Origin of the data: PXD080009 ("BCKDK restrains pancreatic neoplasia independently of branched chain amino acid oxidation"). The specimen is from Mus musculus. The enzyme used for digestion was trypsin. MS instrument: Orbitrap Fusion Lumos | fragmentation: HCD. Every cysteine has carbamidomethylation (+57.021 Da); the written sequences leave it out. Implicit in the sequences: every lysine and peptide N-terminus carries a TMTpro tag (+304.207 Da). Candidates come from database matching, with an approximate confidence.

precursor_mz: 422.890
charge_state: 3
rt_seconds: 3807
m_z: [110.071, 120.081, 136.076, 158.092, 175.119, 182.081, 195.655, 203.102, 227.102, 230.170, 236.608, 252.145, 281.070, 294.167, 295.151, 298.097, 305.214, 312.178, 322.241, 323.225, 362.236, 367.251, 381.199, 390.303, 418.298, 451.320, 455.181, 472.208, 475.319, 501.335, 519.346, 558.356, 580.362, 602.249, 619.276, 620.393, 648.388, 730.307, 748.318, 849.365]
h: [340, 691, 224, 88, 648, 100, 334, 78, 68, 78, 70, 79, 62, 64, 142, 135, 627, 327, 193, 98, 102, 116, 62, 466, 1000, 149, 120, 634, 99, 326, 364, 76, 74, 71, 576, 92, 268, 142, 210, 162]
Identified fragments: y1 = 175.119, y2 = 312.178, y3 = 472.208, y3^2 = 236.608, y4 = 619.276, y5 = 748.318, y6 = 849.365, b1 = 418.298, b2 = 519.346, b3 = 648.388, y1-NH3 = 158.092, y2-H2O = 294.167, y2-NH3 = 295.151, y3-NH3 = 455.181, y4-NH3 = 602.249, y5-H2O = 730.307, b2-H2O = 501.335, a1 = 390.303, a3 = 620.393, int. CH = 298.097, immonium H = 110.071, immonium F = 120.081, tag ion = 305.214
Peptide: ITEFCHR
Reliability: 0.99
Also possible: none found
PTMs: only the fixed ones | Calculated mass: 1265.6511 Da | Explained intensity: 79% | Backbone bonds with an ion: 6 of 6 | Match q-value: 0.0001 | Taxon: Mus musculus | Stretches of unproven order: none